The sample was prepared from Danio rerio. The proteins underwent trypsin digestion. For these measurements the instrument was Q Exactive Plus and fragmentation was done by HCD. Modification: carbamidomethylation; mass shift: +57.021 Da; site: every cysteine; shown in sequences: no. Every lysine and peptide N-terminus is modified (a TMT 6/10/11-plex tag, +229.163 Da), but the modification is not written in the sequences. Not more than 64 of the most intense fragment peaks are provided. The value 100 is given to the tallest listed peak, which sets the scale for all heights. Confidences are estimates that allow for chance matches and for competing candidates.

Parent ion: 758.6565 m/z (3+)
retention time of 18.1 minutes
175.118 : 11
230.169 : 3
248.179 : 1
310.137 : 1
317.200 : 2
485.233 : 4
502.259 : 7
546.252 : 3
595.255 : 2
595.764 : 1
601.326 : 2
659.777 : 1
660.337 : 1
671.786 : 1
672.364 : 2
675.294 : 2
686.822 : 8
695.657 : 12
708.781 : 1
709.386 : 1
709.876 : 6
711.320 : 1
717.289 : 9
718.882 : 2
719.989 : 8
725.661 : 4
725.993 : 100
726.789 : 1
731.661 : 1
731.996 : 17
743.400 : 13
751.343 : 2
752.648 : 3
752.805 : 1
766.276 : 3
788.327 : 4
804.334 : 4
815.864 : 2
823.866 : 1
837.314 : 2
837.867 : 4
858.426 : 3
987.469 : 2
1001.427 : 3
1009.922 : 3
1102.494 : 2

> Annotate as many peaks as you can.
175.118: y(1), 502.259: y(4), 601.326: y(5), 672.364: y(6), 743.400: y(7), 858.426: y(8), 987.469: y(9), 1102.494: y(10), 686.822: y(12)²⁺, 751.343: y(13)²⁺, 815.864: y(14)²⁺, 317.200: b(1), 766.276: b(10)²⁺, 837.314: b(12)²⁺, 485.233: y(4)-NH3, 546.252: b(3)-H3PO4, 675.294: b(4)-H3PO4, 804.334: b(5)-H3PO4, 595.255: b(8)-H3PO4²⁺, 659.777: b(9)-H3PO4²⁺, 717.289: b(10)-H3PO4²⁺, 752.805: b(11)-H3PO4²⁺, 788.327: b(12)-H3PO4²⁺, 837.867: b(13)-H3PO4²⁺, 1001.427: b(16)-H3PO4²⁺, 725.993: precursor-H3PO4³⁺, 752.648: precursor-H2O³⁺, 230.169: intact tag

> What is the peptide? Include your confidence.
#1 SCS[+79.9663]EENRDEDAAVPTER (prob. 90%)
#2 S[+79.9663]CSEENRDEDAAVPTER (prob. 10%)
These differ only in where the modification sits.

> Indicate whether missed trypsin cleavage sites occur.
The chain stayed uncut after R7, which makes 1.

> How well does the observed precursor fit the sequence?
The calculated m/z equals 758.6563; accordingly, the error equals +0.3 ppm.

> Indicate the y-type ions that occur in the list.
y1, y4, y5, y6, y7, y8, y9, y10, y12, y13 and y14.